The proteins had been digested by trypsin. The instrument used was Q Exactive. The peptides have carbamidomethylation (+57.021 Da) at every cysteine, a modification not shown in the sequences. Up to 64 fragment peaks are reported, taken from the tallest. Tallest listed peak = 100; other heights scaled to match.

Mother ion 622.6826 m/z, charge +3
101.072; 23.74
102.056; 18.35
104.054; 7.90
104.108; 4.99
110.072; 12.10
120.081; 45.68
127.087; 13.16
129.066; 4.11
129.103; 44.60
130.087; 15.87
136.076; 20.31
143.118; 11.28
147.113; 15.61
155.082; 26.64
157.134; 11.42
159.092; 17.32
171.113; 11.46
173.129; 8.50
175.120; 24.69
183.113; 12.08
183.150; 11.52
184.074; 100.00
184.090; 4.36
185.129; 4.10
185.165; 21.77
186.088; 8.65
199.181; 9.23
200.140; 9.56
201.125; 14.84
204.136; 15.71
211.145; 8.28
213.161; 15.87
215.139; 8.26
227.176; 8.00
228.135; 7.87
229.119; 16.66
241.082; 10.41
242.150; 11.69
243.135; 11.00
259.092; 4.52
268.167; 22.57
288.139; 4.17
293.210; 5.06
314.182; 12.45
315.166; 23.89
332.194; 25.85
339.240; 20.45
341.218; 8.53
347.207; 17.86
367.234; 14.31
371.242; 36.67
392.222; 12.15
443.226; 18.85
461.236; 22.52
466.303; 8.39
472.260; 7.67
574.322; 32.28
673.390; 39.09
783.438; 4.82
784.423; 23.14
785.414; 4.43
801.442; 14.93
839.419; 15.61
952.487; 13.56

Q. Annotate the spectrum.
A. 147.113 [y1 +K] | 204.136 [y2 +G] | 332.194 [y3 +Q] | 461.236 [y4 +E] | 574.322 [y5 +L] | 673.390 [y6 +V] | 801.442 [y7 +Q] | 155.082 [b2 +GP] | 268.167 [b3 +L] | 367.234 [b4 +V] | 466.303 [b5 +V] | 839.419 [b8 +EED] | 129.103 [y1-18] | 130.087 [y1-17] | 314.182 [y3-18] | 315.166 [y3-17] | 443.226 [y4-18] | 783.438 [y7-18] | 784.423 [y7-17] | 392.222 [y7-18^2+] | 127.087 [a2] | 339.240 [a4] | 341.218 [int. LQV] | 101.072 [immonium Q] | 102.056 [immonium E]

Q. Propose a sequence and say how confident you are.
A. GPLVVEEDLLQVLEQGK (90%)

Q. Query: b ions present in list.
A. b2, b3, b4, b5 and b8.